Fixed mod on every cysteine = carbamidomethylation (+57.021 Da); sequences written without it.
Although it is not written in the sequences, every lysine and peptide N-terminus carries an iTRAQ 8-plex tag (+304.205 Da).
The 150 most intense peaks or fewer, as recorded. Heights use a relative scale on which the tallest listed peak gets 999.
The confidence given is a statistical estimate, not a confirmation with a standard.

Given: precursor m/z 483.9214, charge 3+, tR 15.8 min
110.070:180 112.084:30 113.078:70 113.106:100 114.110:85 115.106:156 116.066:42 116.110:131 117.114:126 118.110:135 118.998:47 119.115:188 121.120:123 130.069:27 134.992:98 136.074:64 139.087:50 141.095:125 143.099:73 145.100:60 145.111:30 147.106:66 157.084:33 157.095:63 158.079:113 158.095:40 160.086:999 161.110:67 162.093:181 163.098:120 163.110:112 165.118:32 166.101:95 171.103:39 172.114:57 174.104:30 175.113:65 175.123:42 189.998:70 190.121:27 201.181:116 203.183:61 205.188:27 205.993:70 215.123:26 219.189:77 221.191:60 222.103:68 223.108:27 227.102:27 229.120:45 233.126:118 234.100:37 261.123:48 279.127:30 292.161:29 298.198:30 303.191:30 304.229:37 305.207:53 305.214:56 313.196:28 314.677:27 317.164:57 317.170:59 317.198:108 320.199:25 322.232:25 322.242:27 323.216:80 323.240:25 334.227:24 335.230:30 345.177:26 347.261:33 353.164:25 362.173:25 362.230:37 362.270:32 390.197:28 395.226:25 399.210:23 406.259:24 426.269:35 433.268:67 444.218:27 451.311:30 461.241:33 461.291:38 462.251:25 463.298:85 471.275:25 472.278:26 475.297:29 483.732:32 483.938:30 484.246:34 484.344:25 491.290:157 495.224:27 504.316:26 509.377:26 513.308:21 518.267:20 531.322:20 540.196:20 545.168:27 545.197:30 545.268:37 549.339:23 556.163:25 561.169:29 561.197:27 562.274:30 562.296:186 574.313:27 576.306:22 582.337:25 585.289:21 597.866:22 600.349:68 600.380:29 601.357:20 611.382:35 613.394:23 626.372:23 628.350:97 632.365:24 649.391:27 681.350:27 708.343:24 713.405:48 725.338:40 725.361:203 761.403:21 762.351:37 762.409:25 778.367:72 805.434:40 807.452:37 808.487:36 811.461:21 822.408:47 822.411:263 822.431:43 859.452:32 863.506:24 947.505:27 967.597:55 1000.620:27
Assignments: [(174.104, "y3++"), (461.241, "y4"), (562.296, "y5"), (725.361, "y6"), (822.411, "y7"), (491.290, "b1"), (628.350, "b2"), (314.677, "b2++"), (158.095, "y1-NH3"), (444.218, "y4-NH3"), (545.268, "y5-NH3"), (708.343, "y6-NH3"), (463.298, "a1"), (600.349, "a2"), (362.173, "int(PYT)"), (110.070, "imm H"), (136.074, "imm Y"), (305.214, "tag ion"), (113.106, "reporter"), (114.110, "reporter"), (115.106, "reporter"), (116.110, "reporter"), (117.114, "reporter"), (118.110, "reporter"), (119.115, "reporter"), (121.120, "reporter"), (601.357, "a2 isotope")]
Best match: WHPYTNTAR
Est. probability: 99%
Molecular formula: C59[13C]7H96N19[15N]O17
Mass error: -3.0 ppm
Intensity explained: 30%
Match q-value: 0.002
Source protein: U3 small nucleolar ribonucleoprotein protein IMP4 (Imp4, Q8VHZ7)
Measured neutral mass: 1448.742 Da
Order not fixed by the main ion series: T7-R9

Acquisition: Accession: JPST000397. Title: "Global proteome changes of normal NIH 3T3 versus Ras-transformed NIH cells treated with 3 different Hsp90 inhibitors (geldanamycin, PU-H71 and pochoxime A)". In terms of species, the sample is from Mus musculus. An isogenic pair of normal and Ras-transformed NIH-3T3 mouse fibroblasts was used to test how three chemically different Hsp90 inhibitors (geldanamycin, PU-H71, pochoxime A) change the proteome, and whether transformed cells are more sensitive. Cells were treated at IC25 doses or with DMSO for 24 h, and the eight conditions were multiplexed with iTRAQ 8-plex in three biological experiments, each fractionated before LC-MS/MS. The sample was digested using trypsin. The instrument in this experiment was TripleTOF 5600.